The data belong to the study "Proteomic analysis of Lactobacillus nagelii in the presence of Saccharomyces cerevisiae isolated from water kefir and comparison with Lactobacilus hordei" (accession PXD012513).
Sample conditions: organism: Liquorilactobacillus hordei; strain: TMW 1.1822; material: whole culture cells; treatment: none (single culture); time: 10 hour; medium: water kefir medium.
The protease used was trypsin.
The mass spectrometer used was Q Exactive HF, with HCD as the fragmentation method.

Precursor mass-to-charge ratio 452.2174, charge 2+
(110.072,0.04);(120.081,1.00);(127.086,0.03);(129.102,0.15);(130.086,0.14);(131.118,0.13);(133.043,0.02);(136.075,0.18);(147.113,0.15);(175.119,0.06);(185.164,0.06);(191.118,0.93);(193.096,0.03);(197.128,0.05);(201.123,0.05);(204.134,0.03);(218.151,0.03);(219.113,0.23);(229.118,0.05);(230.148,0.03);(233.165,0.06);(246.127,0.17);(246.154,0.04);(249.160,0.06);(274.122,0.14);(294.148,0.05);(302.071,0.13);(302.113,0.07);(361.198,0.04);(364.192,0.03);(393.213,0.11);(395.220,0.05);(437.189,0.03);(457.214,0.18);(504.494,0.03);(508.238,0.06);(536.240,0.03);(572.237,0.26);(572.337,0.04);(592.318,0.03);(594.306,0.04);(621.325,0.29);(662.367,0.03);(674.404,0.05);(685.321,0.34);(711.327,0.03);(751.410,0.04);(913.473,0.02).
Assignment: AFLDYM[Oxidation]K
How sure: very strong, 99%
Alternative assignments: none
Modified residues: oxidation on M6 | Precursor error: -0.6 ppm | Share of listed intensity explained: 72% | Bond coverage: 5 of 6 | Protein: Phosphate-binding protein (BSQ49_08580, A0A3Q8CYY4) | Protein positions: 258-264 | Taxon: Liquorilactobacillus hordei | Residues whose order the peaks leave open: A1-F2
Ion assignments:
(110.072,0.04) "?";(120.081,1.00) "F immonium";(127.086,0.03) "?";(129.102,0.15) "y1-H2O";(130.086,0.14) "y1-NH3";(131.118,0.13) "?";(133.043,0.02) "?";(136.075,0.18) "Y immonium";(147.113,0.15) "y1";(175.119,0.06) "?";(185.164,0.06) "?";(191.118,0.93) "a2";(193.096,0.03) "?";(197.128,0.05) "?";(201.123,0.05) "internal-LD-CO";(204.134,0.03) "?";(218.151,0.03) "?";(219.113,0.23) "b2";(229.118,0.05) "internal-LD";(230.148,0.03) "y2-CH4SO";(233.165,0.06) "?";(246.127,0.17) "?";(246.154,0.04) "?";(249.160,0.06) "?";(274.122,0.14) "?";(294.148,0.05) "y2";(302.071,0.13) "?";(302.113,0.07) "?";(361.198,0.04) "?";(364.192,0.03) "?";(393.213,0.11) "y3-CH4SO";(395.220,0.05) "?";(437.189,0.03) "?";(457.214,0.18) "y3";(504.494,0.03) "?";(508.238,0.06) "y4-CH4SO";(536.240,0.03) "?";(572.237,0.26) "y4";(572.337,0.04) "?";(592.318,0.03) "?";(594.306,0.04) "?";(621.325,0.29) "y5-CH4SO";(662.367,0.03) "?";(674.404,0.05) "?";(685.321,0.34) "y5";(711.327,0.03) "?";(751.410,0.04) "?";(913.473,0.02) "?".